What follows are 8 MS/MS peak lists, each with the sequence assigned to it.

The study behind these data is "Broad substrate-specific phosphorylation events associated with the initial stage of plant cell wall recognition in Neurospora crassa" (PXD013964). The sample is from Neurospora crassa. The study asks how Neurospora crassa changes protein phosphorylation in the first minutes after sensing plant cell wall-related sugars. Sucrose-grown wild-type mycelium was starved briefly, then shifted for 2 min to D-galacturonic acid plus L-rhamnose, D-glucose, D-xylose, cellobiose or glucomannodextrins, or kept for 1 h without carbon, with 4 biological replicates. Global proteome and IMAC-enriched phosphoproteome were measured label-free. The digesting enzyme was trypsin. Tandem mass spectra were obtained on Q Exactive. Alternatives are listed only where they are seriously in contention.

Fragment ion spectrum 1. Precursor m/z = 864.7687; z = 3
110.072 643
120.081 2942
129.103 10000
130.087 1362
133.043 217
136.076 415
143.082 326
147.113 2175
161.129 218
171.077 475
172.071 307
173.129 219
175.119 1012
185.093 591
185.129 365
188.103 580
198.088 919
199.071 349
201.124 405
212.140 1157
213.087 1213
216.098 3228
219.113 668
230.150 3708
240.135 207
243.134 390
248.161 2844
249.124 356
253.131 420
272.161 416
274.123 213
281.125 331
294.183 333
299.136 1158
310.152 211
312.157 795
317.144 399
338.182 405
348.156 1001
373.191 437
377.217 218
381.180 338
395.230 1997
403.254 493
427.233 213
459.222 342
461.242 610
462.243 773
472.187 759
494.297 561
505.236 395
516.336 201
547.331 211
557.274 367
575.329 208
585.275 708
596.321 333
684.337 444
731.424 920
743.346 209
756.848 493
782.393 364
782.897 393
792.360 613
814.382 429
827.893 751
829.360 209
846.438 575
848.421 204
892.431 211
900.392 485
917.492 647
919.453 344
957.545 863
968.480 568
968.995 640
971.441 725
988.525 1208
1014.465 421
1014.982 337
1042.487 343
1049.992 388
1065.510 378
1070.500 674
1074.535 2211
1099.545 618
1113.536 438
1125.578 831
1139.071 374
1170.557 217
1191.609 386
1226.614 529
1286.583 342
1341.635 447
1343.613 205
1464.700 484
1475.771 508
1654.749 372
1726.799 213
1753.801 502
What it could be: {"NTTKPDVC[Carbamidomethyl]LVASDRPC[Carbamidomethyl]AAAAVFTK": "probable, 90%"}
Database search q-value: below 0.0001
Ions assigned: 120.081 = F immonium, 129.103 = y1-H2O, 130.087 = y1-NH3, 133.043 = C(cam) immonium, 147.113 = y1, 188.103 = a2, 198.088 = b2-H2O, 199.071 = b2-NH3, 216.098 = b2, 230.150 = y2-H2O, 248.161 = y2, 299.136 = b3-H2O, 312.157 = int PDV, 317.144 = b3, 373.191 = int VC[Carbamidomethyl]L, 377.217 = y3-H2O, 395.230 = y3, 427.233 = b4-H2O, 472.187 = int PDVC[Carbamidomethyl], 494.297 = y4, 547.331 = y5-H2O, 596.321 = y11^2+, 684.337 = int PDVC[Carbamidomethyl]LV, 782.393 = y15^2+, 782.897 = y15^2+ M+1, 968.480 = y18^2+, 1049.992 = b20^2+, 1065.510 = y20-H2O^2+, 1074.535 = y20^2+, 1099.545 = b21^2+, 1191.609 = y11, 1464.700 = y14

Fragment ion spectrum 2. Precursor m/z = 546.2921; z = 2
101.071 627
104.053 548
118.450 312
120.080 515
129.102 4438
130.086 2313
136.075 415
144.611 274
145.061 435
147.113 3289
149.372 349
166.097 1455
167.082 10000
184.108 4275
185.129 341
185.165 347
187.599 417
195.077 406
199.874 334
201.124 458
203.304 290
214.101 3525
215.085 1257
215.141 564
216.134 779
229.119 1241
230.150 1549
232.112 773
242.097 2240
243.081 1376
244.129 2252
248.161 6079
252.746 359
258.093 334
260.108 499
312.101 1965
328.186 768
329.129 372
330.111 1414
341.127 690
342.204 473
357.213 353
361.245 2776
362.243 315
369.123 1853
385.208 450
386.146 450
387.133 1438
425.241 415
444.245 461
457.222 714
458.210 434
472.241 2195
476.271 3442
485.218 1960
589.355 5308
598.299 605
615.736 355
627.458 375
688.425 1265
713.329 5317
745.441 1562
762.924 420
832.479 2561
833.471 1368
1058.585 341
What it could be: {"QMSGVIDITK": "secure, 99%"}
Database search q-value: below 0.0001
Ions assigned: 101.071 = a1, 104.053 = M immonium, 129.102 = y1-H2O, 130.086 = y1-NH3, 145.061 = int SG, 147.113 = y1, 201.124 = int ID-CO, 215.141 = int IT, 229.119 = int ID, 230.150 = y2-H2O, 232.112 = a2, 242.097 = b2-H2O, 243.081 = b2-NH3, 244.129 = int SGV, 248.161 = y2, 260.108 = b2, 328.186 = int VID, 329.129 = b3-H2O, 330.111 = b3-NH3, 342.204 = int IDI, 357.213 = int SGVI, 361.245 = y3, 385.208 = int GVID, 386.146 = b4-H2O, 387.133 = b4-NH3, 476.271 = y4, 485.218 = b5-H2O, 589.355 = y5, 598.299 = b6-H2O, 688.425 = y6, 713.329 = b7-H2O, 745.441 = y7, 832.479 = y8

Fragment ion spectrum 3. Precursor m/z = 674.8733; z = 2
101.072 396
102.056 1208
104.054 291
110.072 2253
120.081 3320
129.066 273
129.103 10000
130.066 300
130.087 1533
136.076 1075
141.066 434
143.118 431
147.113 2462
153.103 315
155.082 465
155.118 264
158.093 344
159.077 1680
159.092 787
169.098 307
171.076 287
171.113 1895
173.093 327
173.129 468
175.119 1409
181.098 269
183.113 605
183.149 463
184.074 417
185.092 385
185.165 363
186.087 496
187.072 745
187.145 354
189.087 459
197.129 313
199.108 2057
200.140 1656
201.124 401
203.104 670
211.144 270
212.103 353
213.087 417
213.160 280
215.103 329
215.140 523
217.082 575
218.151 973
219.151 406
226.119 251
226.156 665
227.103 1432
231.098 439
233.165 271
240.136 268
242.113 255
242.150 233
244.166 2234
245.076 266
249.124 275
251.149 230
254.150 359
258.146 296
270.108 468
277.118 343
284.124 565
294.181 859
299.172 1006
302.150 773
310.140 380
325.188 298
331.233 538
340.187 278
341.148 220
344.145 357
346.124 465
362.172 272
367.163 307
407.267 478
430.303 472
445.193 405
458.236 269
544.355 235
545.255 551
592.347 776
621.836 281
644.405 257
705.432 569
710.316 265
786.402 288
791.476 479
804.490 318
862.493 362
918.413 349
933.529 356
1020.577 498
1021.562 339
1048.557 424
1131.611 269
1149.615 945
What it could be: {"AKTDEVLGQLFK": "secure, 99%"}
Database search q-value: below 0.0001
Ions assigned: 101.072 = Q immonium, 102.056 = E immonium, 120.081 = F immonium, 129.103 = y1-H2O, 130.087 = y1-NH3, 147.113 = y1, 183.113 = b2-NH3, 200.140 = b2, 294.181 = y2, 299.172 = int LGQ, 344.145 = int DEV, 346.124 = int TDE, 407.267 = y3, 445.193 = int TDEV, 545.255 = b5, 592.347 = y5, 705.432 = y6, 804.490 = y7, 933.529 = y8, 1048.557 = y9, 1131.611 = y10-H2O, 1149.615 = y10

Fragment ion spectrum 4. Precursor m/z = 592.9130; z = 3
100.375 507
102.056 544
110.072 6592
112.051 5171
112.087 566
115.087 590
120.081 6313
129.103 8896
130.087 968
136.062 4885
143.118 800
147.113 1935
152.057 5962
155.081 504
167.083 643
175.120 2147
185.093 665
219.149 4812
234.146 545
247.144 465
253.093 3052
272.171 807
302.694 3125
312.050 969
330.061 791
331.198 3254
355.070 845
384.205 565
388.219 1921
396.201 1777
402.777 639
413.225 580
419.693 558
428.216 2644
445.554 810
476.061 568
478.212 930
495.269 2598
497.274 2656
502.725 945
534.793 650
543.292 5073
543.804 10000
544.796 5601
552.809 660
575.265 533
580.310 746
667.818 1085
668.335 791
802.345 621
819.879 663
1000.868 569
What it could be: {"FVHDSSEKAT[Phospho]PS[Phospho]PSK": "probable, 95%"}
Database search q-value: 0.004
Ions assigned: 102.056 = E immonium, 110.072 = H immonium, 120.081 = F immonium, 129.103 = y1-H2O, 130.087 = y1-NH3, 147.113 = y1, 219.149 = a2, 234.146 = y2, 247.144 = b2, 331.198 = y3, 384.205 = b3, 497.274 = y5-H3PO4, 802.345 = b7

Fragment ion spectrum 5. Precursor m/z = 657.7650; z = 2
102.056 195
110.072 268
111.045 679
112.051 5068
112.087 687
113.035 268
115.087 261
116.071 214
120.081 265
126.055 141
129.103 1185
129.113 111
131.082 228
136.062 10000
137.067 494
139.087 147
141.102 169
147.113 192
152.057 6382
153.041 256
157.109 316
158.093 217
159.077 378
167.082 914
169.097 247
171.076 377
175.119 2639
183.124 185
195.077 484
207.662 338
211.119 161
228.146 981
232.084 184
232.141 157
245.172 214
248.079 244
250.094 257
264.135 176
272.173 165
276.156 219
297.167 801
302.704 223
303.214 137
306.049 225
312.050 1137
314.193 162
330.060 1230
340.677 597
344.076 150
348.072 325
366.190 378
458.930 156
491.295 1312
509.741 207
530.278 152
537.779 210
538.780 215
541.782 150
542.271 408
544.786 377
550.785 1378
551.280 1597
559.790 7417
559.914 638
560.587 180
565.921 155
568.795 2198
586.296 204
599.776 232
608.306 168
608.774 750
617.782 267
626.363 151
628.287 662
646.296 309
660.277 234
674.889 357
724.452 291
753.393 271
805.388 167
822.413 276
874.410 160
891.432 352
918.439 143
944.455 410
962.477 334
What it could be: {"RAS[Phospho]S[Phospho]FDTSKR": "probable, 85%"}
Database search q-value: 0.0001
Ions assigned: 112.087 = R-NH3 immonium, 120.081 = F immonium, 129.113 = a1, 157.109 = y1-H2O, 158.093 = y1-NH3, 175.119 = y1, 211.119 = b2-NH3, 228.146 = b2, 297.167 = b3-H3PO4, 303.214 = y2, 491.295 = y4, 608.774 = precursor-H3PO4^2+, 753.393 = y6, 822.413 = y7-H3PO4

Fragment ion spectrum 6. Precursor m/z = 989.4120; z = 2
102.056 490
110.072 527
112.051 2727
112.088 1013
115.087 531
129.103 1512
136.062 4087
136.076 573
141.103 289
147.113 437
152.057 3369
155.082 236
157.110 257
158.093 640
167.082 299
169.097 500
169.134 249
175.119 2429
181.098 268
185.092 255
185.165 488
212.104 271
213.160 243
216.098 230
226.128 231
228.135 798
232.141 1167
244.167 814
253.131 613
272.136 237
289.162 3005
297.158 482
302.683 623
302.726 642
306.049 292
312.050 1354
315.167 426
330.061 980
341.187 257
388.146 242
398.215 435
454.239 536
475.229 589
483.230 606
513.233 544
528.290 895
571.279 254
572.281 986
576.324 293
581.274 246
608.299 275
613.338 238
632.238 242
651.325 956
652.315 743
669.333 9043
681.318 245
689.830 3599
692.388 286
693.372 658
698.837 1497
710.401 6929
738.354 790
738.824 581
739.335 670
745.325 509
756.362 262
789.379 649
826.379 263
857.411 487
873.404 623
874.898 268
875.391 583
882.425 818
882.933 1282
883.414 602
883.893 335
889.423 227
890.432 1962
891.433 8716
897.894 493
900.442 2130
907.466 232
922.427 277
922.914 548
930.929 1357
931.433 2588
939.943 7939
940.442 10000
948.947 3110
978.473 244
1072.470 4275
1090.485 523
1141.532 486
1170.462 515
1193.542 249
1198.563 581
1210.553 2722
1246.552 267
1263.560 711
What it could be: {"S[Phospho]RVEYEEGGT[Phospho]PPLGNGR": "probable, 85%"}
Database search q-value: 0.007
Ions assigned: 102.056 = E immonium, 112.088 = R-NH3 immonium, 136.076 = Y immonium, 157.110 = y1-H2O, 158.093 = y1-NH3, 175.119 = y1, 226.128 = b2-H3PO4, 232.141 = y2, 454.239 = b4-H3PO4, 613.338 = y6, 693.372 = y7-NH3, 710.401 = y7, 739.335 = b13-H3PO4^2+, 873.404 = y8-H2O, 875.391 = b7-H3PO4, 907.466 = y10-H3PO4, 1170.462 = b10-H3PO4, 1263.560 = y12

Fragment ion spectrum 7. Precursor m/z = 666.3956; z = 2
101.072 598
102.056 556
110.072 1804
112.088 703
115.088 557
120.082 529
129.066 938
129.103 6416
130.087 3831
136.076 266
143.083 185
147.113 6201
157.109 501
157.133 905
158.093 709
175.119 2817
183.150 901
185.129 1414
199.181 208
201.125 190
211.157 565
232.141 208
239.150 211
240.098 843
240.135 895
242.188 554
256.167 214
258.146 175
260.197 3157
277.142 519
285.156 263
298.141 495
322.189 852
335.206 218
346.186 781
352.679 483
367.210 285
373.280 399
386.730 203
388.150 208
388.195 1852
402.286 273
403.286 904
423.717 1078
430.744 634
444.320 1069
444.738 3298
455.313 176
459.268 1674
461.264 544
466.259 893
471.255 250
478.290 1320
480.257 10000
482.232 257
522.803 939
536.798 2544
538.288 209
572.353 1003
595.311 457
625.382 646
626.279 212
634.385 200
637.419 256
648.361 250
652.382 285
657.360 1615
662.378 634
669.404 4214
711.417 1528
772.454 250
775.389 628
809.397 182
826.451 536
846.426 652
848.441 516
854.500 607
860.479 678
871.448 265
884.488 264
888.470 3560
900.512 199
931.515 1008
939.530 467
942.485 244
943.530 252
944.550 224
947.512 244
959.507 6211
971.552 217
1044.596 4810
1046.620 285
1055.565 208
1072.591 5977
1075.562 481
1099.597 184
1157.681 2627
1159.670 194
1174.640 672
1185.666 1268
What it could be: {"IAHRPSPEALIK": "secure, 99%"}
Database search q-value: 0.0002
Ions assigned: 102.056 = E immonium, 110.072 = H immonium, 112.088 = R-NH3 immonium, 129.103 = y1-H2O, 130.087 = y1-NH3, 147.113 = y1, 157.133 = a2, 185.129 = b2, 242.188 = y2-H2O, 260.197 = y2, 298.141 = int PEA, 322.189 = b3, 373.280 = y3, 444.320 = y4, 444.738 = b8^2+, 461.264 = b4-NH3, 471.255 = b9-H2O^2+, 478.290 = b4, 480.257 = b9^2+, 536.798 = b10^2+, 595.311 = int PSPEAL, 662.378 = b6, 854.500 = y8, 860.479 = a8, 871.448 = b8-NH3, 888.470 = b8, 931.515 = a9, 942.485 = b9-NH3, 959.507 = b9, 1044.596 = a10, 1055.565 = b10-NH3, 1072.591 = b10, 1157.681 = a11, 1185.666 = b11

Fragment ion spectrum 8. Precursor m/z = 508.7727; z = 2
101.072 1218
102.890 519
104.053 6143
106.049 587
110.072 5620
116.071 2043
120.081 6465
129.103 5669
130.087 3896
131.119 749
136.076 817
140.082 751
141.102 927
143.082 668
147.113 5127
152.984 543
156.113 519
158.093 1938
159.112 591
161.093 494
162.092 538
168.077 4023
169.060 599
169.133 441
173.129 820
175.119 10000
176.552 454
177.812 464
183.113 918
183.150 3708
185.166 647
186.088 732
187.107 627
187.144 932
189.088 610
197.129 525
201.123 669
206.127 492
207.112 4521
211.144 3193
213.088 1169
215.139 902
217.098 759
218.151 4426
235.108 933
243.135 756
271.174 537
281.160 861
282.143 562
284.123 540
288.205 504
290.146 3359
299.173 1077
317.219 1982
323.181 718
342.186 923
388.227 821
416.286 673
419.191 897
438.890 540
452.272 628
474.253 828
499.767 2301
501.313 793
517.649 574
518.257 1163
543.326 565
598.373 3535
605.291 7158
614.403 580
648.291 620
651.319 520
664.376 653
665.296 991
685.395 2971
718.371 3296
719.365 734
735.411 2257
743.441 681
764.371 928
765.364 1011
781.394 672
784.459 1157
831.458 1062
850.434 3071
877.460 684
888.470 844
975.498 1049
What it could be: {"QGLLSVEDR": "secure, 99%"}
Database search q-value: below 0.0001
Ions assigned: 101.072 = a1, 158.093 = a2, 168.077 = b2-H2O, 169.060 = b2-NH3, 175.119 = y1, 186.088 = b2, 271.174 = a3, 281.160 = b3-H2O, 282.143 = b3-NH3, 290.146 = y2, 299.173 = b3, 419.191 = y3, 499.767 = precursor-H2O^2+, 518.257 = y4, 605.291 = y5, 718.371 = y6, 831.458 = y7, 888.470 = y8